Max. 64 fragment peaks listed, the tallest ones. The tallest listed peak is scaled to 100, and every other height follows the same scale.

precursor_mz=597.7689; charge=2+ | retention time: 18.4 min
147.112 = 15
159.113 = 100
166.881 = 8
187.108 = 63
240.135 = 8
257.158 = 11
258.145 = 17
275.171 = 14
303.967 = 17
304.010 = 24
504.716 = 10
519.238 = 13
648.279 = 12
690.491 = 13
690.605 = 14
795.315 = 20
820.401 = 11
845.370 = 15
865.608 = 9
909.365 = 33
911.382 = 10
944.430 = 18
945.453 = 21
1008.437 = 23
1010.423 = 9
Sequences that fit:
1. SVVNM[+15.9949]EEDQK (confidence 99%)
Theoretical neutral mass: 1193.5234 Da
Precursor error: -0.1 ppm
Share of listed intensity explained: 69%
Bond coverage: 7 of 9
Protein: Alpha-mannosidase (MAN2A1, F1N7T2)
Position in protein: 989-998
Measured neutral mass: 1193.523 Da
Residues the ladder does not order: S1-V2, E7-D8
Fragment matches:
147.112: y1
159.113: a2
187.108: b2
257.158: y2-H2O
258.145: y2-NH3
275.171: y2
504.716: y8(2+)
519.238: y4
648.279: y5
795.315: y6
909.365: y7
944.430: y8-CH4SO
1008.437: y8

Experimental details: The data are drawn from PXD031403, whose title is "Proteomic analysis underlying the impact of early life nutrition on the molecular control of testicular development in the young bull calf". Sample origin: Bos taurus. The sample: material: testes parenchyma. Enzyme used for proteolysis: trypsin. The instrument was Q Exactive, and the fragmentation method was HCD.